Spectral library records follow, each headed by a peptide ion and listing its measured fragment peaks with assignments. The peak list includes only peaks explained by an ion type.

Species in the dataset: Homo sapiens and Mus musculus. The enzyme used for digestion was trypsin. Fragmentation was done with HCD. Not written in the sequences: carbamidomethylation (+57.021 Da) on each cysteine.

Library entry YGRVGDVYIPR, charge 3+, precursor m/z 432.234
112.087 2 R-NH3 immonium
136.075 100 Y immonium
136.589 2 y2^2
158.093 2 y1-NH3
175.119 24 y1
249.158 10 internal YI-CO
254.161 2 y2-H2O
255.145 16 y2-NH3
272.171 66 y2
277.155 3 internal YI
324.658 11 b6^2
368.233 1 y3-NH3
377.192 3 b3
385.255 32 y3
533.285 3 b5
548.319 56 y4
566.317 32 y10^2
631.284 4 b6-NH3
647.388 7 y5
648.308 77 b6
719.379 2 a7
730.353 2 b7-NH3
747.377 30 b7
882.448 8 a8
893.416 1 b8-NH3
910.441 17 b8
Estimated confidence: very high

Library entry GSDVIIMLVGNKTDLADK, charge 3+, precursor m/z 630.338
117.066 26 a2
127.050 22 b2-H2O
129.102 36 y1-H2O
130.086 18 y1-NH3
145.061 30 b2
147.113 43 y1
185.165 17 internal VI-CO
187.107 31 internal DV-CO
199.180 27 internal II-CO
213.159 18 internal VI
215.102 13 internal DV
217.137 39 internal IM-CO
227.175 37 internal II
242.077 77 b3-H2O
245.132 44 internal IM
260.088 85 b3
262.140 22 y2
328.188 14 internal DVI
331.160 46 a4
333.177 10 y3
358.215 40 internal IIM
359.156 42 b4
441.271 9 internal DVII
446.262 18 y4
457.282 10 internal VIIM
471.300 12 internal IIML
472.238 11 b5
481.255 9 y9^2
530.785 20 y10^2
587.329 39 y11^2
624.338 11 p-H2O^3
652.847 58 y12^2
662.332 14 y6
709.389 93 y13^2
765.932 73 y14^2
790.427 11 y7
872.988 14 y16^2
904.466 13 y8
943.482 9 y9-H2O
961.496 100 y9
1060.565 66 y10
1173.652 40 y11
1304.696 35 y12
Estimated confidence: very high

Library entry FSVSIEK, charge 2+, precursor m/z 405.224
120.081 100 F immonium
129.102 8 y1-H2O
130.086 4 y1-NH3
147.113 8 y1
159.113 1 internal SV-CO
187.108 9 internal SV
201.124 2 internal SI
207.113 8 a2
235.108 4 b2
258.144 7 y2-H2O
274.141 2 internal SVS
276.155 4 y2
316.168 3 b3-H2O
334.177 2 b3
389.237 1 y3
476.272 6 y4
575.341 8 y5
644.356 1 y6-H2O
662.373 19 y6
Estimated confidence: very high

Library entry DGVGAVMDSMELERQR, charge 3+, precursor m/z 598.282
129.102 13 internal GV-CO
145.061 3 a2
157.097 3 internal GV
173.055 7 b2
175.119 7 y1
228.134 6 internal VGA
244.130 5 a3
272.125 3 b3
311.134 2 b4-H2O
400.183 2 b5
459.280 2 y3
524.763 17 y8^2
571.292 2 y4-NH3
582.278 5 y9^2
592.280 3 p-H2O^3
592.605 3 p-NH3^3
647.798 16 y10^2
697.332 20 y11^2
732.851 15 y12^2
761.360 100 y13^2
810.896 4 y14^2
813.424 4 y6-NH3
1146.527 4 y9-NH3
Estimated confidence: very high